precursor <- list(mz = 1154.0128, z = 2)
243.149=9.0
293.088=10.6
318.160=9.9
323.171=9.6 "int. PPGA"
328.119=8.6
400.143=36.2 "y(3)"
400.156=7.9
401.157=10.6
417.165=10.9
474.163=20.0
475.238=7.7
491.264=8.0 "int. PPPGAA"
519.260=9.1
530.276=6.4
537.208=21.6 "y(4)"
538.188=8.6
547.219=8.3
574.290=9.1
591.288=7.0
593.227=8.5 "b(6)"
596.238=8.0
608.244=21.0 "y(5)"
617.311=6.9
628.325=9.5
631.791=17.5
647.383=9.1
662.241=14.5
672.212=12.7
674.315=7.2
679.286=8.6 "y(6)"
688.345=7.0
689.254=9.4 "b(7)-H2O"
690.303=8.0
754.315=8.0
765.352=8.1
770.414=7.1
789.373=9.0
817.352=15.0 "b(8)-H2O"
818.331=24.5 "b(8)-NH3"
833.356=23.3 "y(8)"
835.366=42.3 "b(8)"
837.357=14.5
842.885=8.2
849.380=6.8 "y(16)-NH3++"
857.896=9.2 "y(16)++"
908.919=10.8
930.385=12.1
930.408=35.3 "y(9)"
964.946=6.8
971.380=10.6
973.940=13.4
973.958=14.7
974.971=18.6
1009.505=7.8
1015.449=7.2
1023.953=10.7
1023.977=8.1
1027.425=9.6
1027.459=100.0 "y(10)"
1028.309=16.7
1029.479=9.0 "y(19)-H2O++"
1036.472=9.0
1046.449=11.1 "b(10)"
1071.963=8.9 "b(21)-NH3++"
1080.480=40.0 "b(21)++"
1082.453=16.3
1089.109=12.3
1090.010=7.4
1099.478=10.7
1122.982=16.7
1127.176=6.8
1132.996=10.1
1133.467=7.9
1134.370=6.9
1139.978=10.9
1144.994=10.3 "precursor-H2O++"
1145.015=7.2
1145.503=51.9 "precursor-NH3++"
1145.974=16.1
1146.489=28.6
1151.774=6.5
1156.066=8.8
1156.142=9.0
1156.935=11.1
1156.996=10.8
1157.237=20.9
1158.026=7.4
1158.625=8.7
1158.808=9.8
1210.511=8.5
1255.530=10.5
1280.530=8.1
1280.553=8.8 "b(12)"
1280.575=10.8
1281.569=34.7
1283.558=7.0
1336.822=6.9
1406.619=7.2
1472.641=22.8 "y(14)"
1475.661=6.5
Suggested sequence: SGSE(+14.02)MSNKPNYAPPPGAAHHDE
Assignment confidence: 0.35

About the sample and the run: The sample analysed here came from Adineta vaga. Sample details: material: whole animal soluble protein extract. Proteins were digested with trypsin. Mass spectrometer used: timsTOF Pro.